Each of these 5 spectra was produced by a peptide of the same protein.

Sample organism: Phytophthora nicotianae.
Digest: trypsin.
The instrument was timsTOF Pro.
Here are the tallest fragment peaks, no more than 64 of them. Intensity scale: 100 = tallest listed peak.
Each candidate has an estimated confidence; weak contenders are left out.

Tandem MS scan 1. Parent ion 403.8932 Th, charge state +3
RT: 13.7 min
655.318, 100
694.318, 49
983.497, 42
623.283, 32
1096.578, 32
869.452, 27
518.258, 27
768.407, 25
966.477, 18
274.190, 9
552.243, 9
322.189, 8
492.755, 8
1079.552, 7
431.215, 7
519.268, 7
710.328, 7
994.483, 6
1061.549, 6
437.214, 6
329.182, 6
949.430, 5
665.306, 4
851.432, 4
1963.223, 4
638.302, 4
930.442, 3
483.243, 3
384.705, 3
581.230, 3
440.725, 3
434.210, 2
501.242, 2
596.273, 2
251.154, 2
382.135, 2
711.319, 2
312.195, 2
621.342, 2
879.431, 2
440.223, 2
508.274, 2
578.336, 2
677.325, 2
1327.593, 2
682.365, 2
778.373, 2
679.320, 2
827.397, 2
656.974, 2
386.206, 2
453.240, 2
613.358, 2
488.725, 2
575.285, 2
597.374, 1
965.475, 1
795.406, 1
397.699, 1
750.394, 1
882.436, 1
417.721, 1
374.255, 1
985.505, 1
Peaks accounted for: y2 (274.190) | y4 (518.258) | y5 (655.318) | y6 (768.407) | y6++ (384.705) | y7 (869.452) | y8 (983.497) | y9 (1096.578) | y3-NH3 (386.206) | y6-H2O (750.394) | y7-H2O (851.432) | y8-H2O (965.475) | y8-NH3 (966.477) | y8-H2O++ (483.243) | y9-NH3 (1079.552) | int. LNT (329.182) | int. HDE (382.135)
Best candidate: ILNTLHDEVR
Probability correct: 0.99
Next best: none close
Likely co-fragmented peptide: LAADDFR, 2+, precursor 404.21. Ions: y2 (322.189) | y3 (437.214) | y4 (552.243) | y5 (623.283) | y6 (694.318)

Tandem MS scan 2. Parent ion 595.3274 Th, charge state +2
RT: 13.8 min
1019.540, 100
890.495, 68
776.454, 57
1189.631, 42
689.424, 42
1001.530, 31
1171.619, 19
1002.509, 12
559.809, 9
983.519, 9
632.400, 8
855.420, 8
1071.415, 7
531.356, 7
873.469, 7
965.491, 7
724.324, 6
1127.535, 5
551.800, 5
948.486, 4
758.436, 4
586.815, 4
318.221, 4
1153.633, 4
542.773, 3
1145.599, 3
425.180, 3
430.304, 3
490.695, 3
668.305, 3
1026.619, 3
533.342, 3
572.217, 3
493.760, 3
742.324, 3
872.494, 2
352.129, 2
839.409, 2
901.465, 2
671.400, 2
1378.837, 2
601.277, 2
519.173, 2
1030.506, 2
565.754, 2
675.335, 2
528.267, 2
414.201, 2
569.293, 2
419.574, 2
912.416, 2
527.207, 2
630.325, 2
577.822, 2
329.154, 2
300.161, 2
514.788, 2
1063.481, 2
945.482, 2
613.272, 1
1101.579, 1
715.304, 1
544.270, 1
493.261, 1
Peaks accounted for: y4 (430.304) | y5 (531.356) | y6 (632.400) | y7 (689.424) | y8 (776.454) | y9 (890.495) | y10 (1019.540) | y11++ (559.809) | b3 (300.161) | b4 (414.201) | y8-H2O (758.436) | y9-H2O (872.494) | y9-NH3 (873.469) | y10-H2O (1001.530) | y10-NH3 (1002.509) | y11-NH3 (1101.579) | b9-H2O (855.420) | parent-NH3++ (586.815)
Best candidate: AVENSGTTIGIK
Probability correct: 0.99
Next best: none close

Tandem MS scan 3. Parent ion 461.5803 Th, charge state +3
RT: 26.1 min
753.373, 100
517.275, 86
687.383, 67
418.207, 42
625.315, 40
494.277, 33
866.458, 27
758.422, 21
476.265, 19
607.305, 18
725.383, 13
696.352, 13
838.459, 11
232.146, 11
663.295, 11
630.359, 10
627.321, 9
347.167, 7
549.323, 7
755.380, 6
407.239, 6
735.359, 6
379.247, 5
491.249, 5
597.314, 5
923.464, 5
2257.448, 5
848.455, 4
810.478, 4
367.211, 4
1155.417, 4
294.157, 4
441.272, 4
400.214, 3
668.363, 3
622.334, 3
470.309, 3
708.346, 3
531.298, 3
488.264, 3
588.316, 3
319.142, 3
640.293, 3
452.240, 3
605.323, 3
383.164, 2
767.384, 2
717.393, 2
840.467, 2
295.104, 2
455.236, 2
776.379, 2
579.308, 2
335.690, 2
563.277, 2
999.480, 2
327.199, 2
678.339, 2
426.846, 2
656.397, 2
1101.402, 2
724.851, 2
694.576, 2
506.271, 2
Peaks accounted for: y3 (347.167) | y4 (418.207) | y5 (517.275) | y6 (630.359) | y7 (687.383) | y8 (758.422) | b3 (294.157) | b4 (407.239) | b5 (494.277) | b6 (625.315) | b7 (696.352) | b8 (753.373) | b9 (866.458) | b5-H2O (476.265) | b6-H2O (607.305) | b7-H2O (678.339) | b8-H2O (735.359) | b9-H2O (848.455) | a4 (379.247) | a8 (725.383) | a9 (838.459)
Best candidate: HVGLSMAGLVADGR
Probability correct: 0.99
Next best: none close

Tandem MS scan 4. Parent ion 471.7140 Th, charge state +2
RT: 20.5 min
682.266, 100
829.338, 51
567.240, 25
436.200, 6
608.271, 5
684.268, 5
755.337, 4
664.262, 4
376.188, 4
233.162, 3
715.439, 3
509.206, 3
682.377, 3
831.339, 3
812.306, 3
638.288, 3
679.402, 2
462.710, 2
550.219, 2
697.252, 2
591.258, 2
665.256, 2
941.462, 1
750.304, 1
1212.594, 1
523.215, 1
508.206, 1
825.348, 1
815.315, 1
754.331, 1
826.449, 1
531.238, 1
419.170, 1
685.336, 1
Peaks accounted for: y3 (436.200) | y4 (567.240) | y5 (682.266) | y6 (829.338) | b3 (376.188) | b5 (608.271) | y3-NH3 (419.170) | y4-NH3 (550.219) | y5-H2O (664.262) | y6-NH3 (812.306) | b6-H2O (750.304) | a2 (233.162) | parent-H2O++ (462.710)
Best candidate: LFDMTC(+57.02)R
Probability correct: 0.99
Next best: none close

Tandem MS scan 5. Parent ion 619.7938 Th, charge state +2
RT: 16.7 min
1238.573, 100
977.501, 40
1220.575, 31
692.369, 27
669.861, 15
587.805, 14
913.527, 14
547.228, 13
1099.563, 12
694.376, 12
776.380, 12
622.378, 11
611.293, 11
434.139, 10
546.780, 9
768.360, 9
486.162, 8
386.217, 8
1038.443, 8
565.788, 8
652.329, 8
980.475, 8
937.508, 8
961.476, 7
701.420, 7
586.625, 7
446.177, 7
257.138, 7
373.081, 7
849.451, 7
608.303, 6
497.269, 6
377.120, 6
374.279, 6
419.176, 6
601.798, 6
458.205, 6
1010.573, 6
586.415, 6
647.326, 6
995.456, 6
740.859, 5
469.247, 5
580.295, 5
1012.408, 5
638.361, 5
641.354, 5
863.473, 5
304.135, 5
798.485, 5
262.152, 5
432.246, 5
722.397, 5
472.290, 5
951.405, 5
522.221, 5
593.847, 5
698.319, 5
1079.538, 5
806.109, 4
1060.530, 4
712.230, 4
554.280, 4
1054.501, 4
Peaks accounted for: y4 (432.246) | y6 (692.369) | y9 (977.501) | b3 (377.120) | b4 (434.139) | b5 (547.228) | y10-H2O (1060.530) | parent-NH3++ (611.293)
Best candidate: C(+57.02)TDGIIM(+15.99)GVEK
Probability correct: 0.99
Next best: none close

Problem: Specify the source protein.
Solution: Proteasome subunit alpha type-3 (AM587_10014140, W2GAZ9).

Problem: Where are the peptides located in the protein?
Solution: AVENSGTTIGIK (30-41), CTDGIIMGVEK (42-52), HVGLSMAGLVADGR (73-86), LFDMTCR (183-189), ILNTLHDEVR (198-207).

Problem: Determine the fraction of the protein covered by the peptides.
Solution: 21% coverage, from 54 of 258 residues.